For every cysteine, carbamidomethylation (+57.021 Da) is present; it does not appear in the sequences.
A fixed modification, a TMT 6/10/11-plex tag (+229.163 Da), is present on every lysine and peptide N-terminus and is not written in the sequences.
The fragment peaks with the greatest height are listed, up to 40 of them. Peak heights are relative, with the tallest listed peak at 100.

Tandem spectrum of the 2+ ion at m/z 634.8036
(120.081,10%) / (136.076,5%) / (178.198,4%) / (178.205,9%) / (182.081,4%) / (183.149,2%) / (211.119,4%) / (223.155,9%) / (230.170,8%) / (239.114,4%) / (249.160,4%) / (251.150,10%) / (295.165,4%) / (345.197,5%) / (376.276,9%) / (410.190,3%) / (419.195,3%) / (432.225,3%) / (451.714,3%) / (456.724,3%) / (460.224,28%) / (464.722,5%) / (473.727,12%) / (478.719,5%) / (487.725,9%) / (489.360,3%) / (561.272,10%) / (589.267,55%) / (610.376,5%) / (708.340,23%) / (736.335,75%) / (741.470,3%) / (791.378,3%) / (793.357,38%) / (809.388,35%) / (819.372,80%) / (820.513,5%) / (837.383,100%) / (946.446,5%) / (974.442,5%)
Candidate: DDEFTHLY
Confidence in the match: 99%
Not ruled out: none
Elemental formula: C55[13C]4H82N11[15N]O19 | Theoretical neutral mass: 1267.5924 Da | Error: +0.2 ppm | Cleavages seen: 7 of 7 | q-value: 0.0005 | From protein: Calreticulin (Calr, P14211) | Position in protein: 165-172 | Species: Mus musculus | Measured neutral mass: 1267.593 Da | Residues whose order the peaks leave open: none
Identified fragments:
(120.081,10%) [Imm-F] / (136.076,5%) [Imm-Y] / (178.198,4%) [n/a] / (178.205,9%) [n/a] / (182.081,4%) [y1+] / (183.149,2%) [n/a] / (211.119,4%) [internal TH-CO] / (223.155,9%) [internal HL-CO] / (230.170,8%) [tag ion] / (239.114,4%) [internal TH] / (249.160,4%) [n/a] / (251.150,10%) [internal HL] / (295.165,4%) [y2+] / (345.197,5%) [b1+] / (376.276,9%) [n/a] / (410.190,3%) [n/a] / (419.195,3%) [n/a] / (432.225,3%) [y3+] / (451.714,3%) [n/a] / (456.724,3%) [n/a] / (460.224,28%) [b2+] / (464.722,5%) [n/a] / (473.727,12%) [n/a] / (478.719,5%) [b6-H2O++] / (487.725,9%) [b6++] / (489.360,3%) [n/a] / (561.272,10%) [a3+] / (589.267,55%) [b3+] / (610.376,5%) [n/a] / (708.340,23%) [a4+] / (736.335,75%) [b4+] / (741.470,3%) [n/a] / (791.378,3%) [y6-H2O+] / (793.357,38%) [n/a] / (809.388,35%) [y6+] / (819.372,80%) [b5-H2O+] / (820.513,5%) [n/a] / (837.383,100%) [b5+] / (946.446,5%) [a6+] / (974.442,5%) [b6+]

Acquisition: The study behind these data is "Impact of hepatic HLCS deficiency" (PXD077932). The sample is from Mus musculus. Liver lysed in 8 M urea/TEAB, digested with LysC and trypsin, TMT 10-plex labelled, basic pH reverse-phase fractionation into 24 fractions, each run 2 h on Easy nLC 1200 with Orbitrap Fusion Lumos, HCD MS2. Conditions of this sample: run type: fraction series; material: liver; genotype: Hlcs floxed; time: 24 h fasted; tmt mix: eGFP-injected control and iCre-injected Hlcs liver knockout; fraction: 4. Proteolysis: trypsin. The instrument in this experiment was Orbitrap Fusion Lumos; ions were fragmented by HCD.